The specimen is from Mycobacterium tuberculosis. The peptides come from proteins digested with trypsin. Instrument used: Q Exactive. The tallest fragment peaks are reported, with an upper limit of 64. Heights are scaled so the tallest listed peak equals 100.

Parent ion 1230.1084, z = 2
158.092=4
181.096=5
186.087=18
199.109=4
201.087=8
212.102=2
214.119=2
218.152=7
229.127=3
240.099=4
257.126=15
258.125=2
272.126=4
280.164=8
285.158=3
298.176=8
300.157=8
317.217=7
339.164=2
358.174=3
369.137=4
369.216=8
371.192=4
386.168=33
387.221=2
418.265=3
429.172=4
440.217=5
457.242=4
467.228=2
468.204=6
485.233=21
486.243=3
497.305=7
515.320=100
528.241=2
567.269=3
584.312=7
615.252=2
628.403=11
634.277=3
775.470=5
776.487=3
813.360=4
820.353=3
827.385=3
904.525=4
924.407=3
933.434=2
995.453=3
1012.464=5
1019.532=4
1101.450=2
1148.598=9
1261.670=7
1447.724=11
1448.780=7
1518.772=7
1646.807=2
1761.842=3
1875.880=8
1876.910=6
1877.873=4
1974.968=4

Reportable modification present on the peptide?
None.

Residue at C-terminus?
Lysine, written K.

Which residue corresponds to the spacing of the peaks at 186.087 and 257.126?
A difference of 71.039 is observed; it matches alanine (A), residue mass 71.037.

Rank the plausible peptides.
NAAEVVNDQAWIEDEFIPTVAK, 99%

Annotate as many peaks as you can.
158.092 = a2 | 181.096 = int PT-H2O | 186.087 = b2 | 199.109 = int PT | 201.087 = int AE | 214.119 = int VN | 218.152 = y2 | 229.127 = a3 | 240.099 = b3-NH3 | 257.126 = b3 | 258.125 = int AW | 272.126 = int AAE | 280.164 = int PTV-H2O | 298.176 = int PTV | 300.157 = int AEV | 317.217 = y3 | 358.174 = a4 | 369.137 = b4-NH3 | 371.192 = int AAEV | 386.168 = b4 | 418.265 = y4 | 429.172 = int NDQA | 457.242 = a5 | 467.228 = b5-H2O | 468.204 = b5-NH3 | 485.233 = b5 | 497.305 = y5-H2O | 515.320 = y5 | 567.269 = b6-NH3 | 584.312 = b6 | 628.403 = y6 | 775.470 = y7 | 813.360 = b8 | 904.525 = y8 | 924.407 = b9-NH3 | 995.453 = b10-NH3 | 1012.464 = b10 | 1019.532 = y9 | 1148.598 = y10 | 1261.670 = y11 | 1447.724 = y12 | 1518.772 = y13 | 1761.842 = y15 | 1875.880 = y16 | 1974.968 = y17

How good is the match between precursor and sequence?
Calculated m/z: 1230.1081; error: +0.3 ppm.